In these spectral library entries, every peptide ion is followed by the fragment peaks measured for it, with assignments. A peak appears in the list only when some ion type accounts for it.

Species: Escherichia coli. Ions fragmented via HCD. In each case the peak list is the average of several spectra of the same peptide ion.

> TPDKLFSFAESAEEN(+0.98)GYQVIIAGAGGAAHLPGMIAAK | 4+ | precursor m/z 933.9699
259.092 83 internal-EE
289.187 189 y3
292.129 121 internal-YQ
341.183 119 internal-PDK
341.220 88 internal-QVI
391.198 70 internal-YQV
402.271 88 y4
442.230 98 b4
464.179 101 internal-N(+0.98)GYQ
555.314 178 b5
568.785 130 b10++
603.295 230 b11-H2O++
612.300 164 b11++
638.813 99 b12-H2O++
661.357 388 y15++
687.386 999 y7
696.875 521 y16++
702.383 278 b6
712.339 151 b13++
753.417 602 y17++
800.473 261 y8
809.959 746 y18++
859.495 468 y19++
915.011 145 y20-NH3++
923.524 302 y20++
936.485 279 b8
989.501 145 b9-H2O
990.497 172 b9-NH3
1005.055 133 y21++
1007.517 304 b9
1008.559 262 y10
1033.567 263 y22++
1091.079 374 y23++
1146.594 106 y24-H2O++
1155.601 285 y24++
1193.647 396 y13
1205.591 145 b11-H2O
1211.617 114 y25-NH3++
1220.127 180 y25++
1223.604 184 b11
1255.643 89 y26++
1264.680 162 y14
1276.619 101 b12-H2O
1294.631 215 b12
1321.706 541 y15
1392.744 562 y16
1423.677 245 b13
1505.827 360 y17
1552.721 100 b14
1618.914 198 y18
Confidence: near certain

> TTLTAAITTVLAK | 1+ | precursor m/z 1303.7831
129.103 85 y1-H2O
147.113 67 y1
203.103 65 b2
218.150 129 y2
244.130 61 internal-TAA
331.234 246 y3
417.236 144 b4
430.304 257 y4
488.270 180 b5
531.352 391 y5
541.298 986 b6-H2O
559.308 999 b6
632.397 648 y6
654.380 743 b7-H2O
745.481 290 y7
755.429 325 b8-H2O
773.441 250 b8
816.518 166 y8
856.477 391 b9-H2O
955.546 660 b10-H2O
988.604 76 y10
1285.770 147 precursor-H2O
Confidence: near certain

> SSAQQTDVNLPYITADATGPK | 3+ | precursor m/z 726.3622
129.101 339 y1-H2O
136.074 575 immonium Y
215.137 219 internal-IT
233.126 430 internal-PY-CO
249.158 596 internal-YI-CO
261.122 411 internal-PY
277.153 167 internal-YI
301.186 194 y3
567.294 263 y11++
588.293 193 y6
659.331 301 y7
718.299 189 b7
760.377 876 y8
817.371 205 b8
873.458 454 y9
931.406 240 b9
1036.519 403 y10
1044.484 300 b10
1133.568 999 y11
Confidence: near certain